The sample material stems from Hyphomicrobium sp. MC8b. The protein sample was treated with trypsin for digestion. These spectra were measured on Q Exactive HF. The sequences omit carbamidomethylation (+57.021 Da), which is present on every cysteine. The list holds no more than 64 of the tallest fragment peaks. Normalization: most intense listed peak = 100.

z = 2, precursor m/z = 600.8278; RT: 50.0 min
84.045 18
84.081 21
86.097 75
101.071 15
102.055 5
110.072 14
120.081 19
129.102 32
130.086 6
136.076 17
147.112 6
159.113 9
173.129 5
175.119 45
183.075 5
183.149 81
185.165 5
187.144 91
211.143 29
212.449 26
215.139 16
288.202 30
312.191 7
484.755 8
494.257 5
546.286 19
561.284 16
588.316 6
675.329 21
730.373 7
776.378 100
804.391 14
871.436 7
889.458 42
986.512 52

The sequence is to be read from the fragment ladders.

For precursor m/z 600.8278 and charge 2+: neutral mass 1199.641 Da.

y ladder as read from the C-terminus, with water plus a proton (19.018) as the base:
y1 175.119: +156.101 = R
y2 288.202: +113.083 = L/I
y4 546.286: +258.084 = tentatively E + E
y5 675.329: +129.043 = E
y6 776.378: +101.049 = T
y7 889.458: +113.080 = L/I
y8 986.512: +97.054 = P
Final y -> MH+: 214.14 = a gap (could be L/I + T, in either order)

With a proton (1.007) as the starting point, the b ladder from the N-terminus reads:
b2 215.139: +214.132 = a gap (could be L/I + T, in either order)
b3 312.191: +97.052 = P

Combined: {214.132}PLTE{258.084}LR. These steps give only the mass of each gap. Leu and Ile weigh the same, so both are written L.

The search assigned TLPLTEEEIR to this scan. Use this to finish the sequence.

Gap 214.132 -> TL (214.132)
Gap 258.084 -> EE (258.085)
Peptide mass: 1199.640 Da (calculated).

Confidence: 0.99
Peak annotations:
imm E-H2O: 84.045
imm L/I: 86.097
imm E: 102.055
y1: 175.119
LP-CO internal: 183.149
a2: 187.144
LP internal: 211.143
b2: 215.139
y2: 288.202
b3: 312.191
y8-H2O²⁺: 484.755
y4: 546.286
y5: 675.329
y6: 776.378
y7: 889.458
y8: 986.512